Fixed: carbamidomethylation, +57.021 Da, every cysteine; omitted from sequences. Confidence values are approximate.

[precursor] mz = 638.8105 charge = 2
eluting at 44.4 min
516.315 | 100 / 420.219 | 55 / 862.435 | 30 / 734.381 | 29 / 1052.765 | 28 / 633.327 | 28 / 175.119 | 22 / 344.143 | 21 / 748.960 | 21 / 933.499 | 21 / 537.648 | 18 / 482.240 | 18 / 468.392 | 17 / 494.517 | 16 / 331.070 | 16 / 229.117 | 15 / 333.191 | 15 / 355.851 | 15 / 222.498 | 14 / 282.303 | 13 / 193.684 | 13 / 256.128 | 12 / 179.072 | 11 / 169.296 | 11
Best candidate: LDDAQTNVSGTR [very high]
Modified residues: none | Elemental formula: C50H85N17O22 | Matched intensity: 38% | Cleavages seen: 8 of 11 | Measured neutral mass: 1275.606 Da | Order not shown by the fragments: L1-D2, N7-V8, G10-T11
Peak identities: y4 at 420.219 | y8 at 862.435 | y7 at 734.381 | y6 at 633.327 | y1 at 175.119 | b3 at 344.143 | b2 at 229.117 | y3 at 333.191

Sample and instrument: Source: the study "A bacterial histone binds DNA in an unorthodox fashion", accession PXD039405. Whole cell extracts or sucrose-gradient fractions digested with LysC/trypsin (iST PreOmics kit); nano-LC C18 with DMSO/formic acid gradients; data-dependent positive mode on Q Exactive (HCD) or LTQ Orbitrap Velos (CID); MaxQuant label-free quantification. Conditions of this sample: organism: Bdellovibrio bacteriovorus; material: cells; extract: whole cell extract; method: Q Exactive, HCD, 120 min gradient. The protease here was trypsin. Fragmentation = HCD.